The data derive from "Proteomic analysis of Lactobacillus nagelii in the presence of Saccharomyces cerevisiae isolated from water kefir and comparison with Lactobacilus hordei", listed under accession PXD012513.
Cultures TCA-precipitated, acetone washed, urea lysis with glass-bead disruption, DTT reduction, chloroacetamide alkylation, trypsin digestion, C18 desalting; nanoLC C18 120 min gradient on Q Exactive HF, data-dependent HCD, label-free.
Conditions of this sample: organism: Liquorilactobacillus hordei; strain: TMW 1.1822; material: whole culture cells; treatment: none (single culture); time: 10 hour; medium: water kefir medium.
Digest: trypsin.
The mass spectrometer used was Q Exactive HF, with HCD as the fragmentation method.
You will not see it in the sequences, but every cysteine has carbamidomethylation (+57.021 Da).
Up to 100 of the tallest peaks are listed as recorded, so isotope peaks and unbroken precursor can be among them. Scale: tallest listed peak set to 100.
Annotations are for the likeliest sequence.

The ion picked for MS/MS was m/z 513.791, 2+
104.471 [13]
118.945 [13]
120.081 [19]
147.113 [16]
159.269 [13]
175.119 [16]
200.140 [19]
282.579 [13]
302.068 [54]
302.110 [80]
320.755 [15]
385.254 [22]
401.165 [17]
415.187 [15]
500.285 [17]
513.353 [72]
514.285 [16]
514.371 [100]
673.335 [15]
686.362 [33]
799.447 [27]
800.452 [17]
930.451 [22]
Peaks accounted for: 175.12 (y1 +R), 385.25 (y3 +IP), 500.29 (y4 +D), 686.36 (y5 +W), 799.45 (y6 +L), 200.14 (a2), 800.45 (y6 iso1)
Candidates:
1. QVLWDIPR, 99%
Calculated monoisotopic mass: 1025.5658 Da
Share of listed intensity explained: 23%
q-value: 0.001
From protein: Beta-1,6-galactofuranosyltransferase (BSQ49_09090, A0A3Q8CXY9)
Neutral mass: 1025.567 Da
Stretches of unproven order: Q1-V2, I6-P7